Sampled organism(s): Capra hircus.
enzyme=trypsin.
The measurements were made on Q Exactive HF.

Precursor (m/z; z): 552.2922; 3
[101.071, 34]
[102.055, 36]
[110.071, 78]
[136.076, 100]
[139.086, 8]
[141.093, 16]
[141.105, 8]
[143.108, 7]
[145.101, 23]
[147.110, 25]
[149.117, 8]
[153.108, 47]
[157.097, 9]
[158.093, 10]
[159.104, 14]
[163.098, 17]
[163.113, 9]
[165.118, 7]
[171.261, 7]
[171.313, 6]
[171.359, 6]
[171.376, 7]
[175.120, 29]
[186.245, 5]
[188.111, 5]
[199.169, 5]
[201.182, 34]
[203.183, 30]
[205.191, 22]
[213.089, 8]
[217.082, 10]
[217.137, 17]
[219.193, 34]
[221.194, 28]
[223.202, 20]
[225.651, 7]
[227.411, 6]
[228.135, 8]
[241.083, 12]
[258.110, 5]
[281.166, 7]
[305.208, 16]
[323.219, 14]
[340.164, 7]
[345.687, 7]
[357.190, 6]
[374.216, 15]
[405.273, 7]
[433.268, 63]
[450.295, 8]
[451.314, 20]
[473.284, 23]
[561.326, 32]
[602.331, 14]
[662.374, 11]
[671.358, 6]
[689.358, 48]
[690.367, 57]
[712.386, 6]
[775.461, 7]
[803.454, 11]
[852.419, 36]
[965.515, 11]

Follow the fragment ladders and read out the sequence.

Precursor neutral mass is 1653.855 Da (m/z 552.2922, charge state 3+).

y-ion ladder, read starting at the C-terminus, from H2O plus a proton (19.018):
y1 175.120: +156.102 = R
y3 374.216: +199.096 = a mass that would fit A + Q
y4 473.284: +99.068 = V
y5 602.331: +129.047 = E
y6 689.358: +87.027 = S
y7 852.419: +163.061 = Y
y8 965.515: +113.096 = L/I
From the end of the y ladder to the whole peptide (MH+): 689.35 = a gap, left open

b-ion series, N-terminus onward, starting at 1.007 (a proton):
b1 433.268: +432.261 = Q with the terminal +304.21
b2 561.326: +128.058 = Q
b3 690.367: +129.041 = E
b4 803.454: +113.087 = L/I

These singly charged ions give only part of the sequence: [iTRAQ8plex]-QQELYSEV[199.096]R. Each L may be isoleucine.

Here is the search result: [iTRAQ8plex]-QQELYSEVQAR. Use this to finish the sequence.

- QA: calculated 199.096, observed 199.096
The peptide's calculated mass is 1653.863 Da.

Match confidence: 0.99
Annotated peaks: y1 = 175.120, y3 = 374.216, y4 = 473.284, y5 = 602.331, y6 = 689.358, y7 = 852.419, y8 = 965.515, b1 = 433.268, b2 = 561.326, b3 = 690.367, b4 = 803.454, y1-NH3 = 158.093, y3-NH3 = 357.190, y6-H2O = 671.358, a1 = 405.273, a3 = 662.374, a4 = 775.461, int SE = 217.082, int VQ = 228.135, int QE = 258.110, Q immonium = 101.071, E immonium = 102.055, Y immonium = 136.076